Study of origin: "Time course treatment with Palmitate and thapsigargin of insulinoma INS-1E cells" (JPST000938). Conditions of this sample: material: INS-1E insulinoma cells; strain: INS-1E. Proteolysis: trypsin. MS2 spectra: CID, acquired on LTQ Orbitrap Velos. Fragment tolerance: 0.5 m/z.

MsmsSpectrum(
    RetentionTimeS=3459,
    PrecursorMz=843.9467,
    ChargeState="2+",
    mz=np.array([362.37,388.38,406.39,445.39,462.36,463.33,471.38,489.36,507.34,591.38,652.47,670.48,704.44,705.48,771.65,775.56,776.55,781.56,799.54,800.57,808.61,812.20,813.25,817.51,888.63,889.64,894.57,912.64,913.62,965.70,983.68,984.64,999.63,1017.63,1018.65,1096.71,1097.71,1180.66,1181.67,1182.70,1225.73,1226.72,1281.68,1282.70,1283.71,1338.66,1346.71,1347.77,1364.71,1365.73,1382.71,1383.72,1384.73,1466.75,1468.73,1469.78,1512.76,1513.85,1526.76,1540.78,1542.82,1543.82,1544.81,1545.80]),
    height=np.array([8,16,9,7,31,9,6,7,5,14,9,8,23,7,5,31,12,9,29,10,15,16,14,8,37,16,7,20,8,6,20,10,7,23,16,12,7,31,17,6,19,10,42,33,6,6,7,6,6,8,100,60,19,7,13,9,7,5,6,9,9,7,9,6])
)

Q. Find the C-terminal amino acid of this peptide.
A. Residue: arginine (R).

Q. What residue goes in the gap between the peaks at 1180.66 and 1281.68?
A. gap=101.02; residue=threonine (T); residue mass=101.05

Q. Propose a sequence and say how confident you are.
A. (+304.21)-TTYELALETGER
Confidence in the match: confident, 99%

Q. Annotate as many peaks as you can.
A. y7^2 388.38, b1 406.39, y4 462.36, y4 13C 463.33, b2-H2O 489.36, b2 507.34, y5 591.38, b3-H2O 652.47, b3 670.48, y6 704.44, y6 13C 705.48, a4 771.65, y7 775.56, y7 13C 776.55, b4-H2O 781.56, b4 799.54, b4 13C 800.57, y8 888.63, y8 13C 889.64, b5-H2O 894.57, b5 912.64, b5 13C 913.62, b6-H2O 965.70, b6 983.68, b6 13C 984.64, y9-H2O 999.63, y9 1017.63, y9 13C 1018.65, b7 1096.71, b7 13C 1097.71, y10 1180.66, y10 13C 1181.67, b8 1225.73, b8 13C 1226.72, y11 1281.68, y11 13C 1282.70, b10-H2O 1365.73, b11 1512.76, b11 13C 1513.85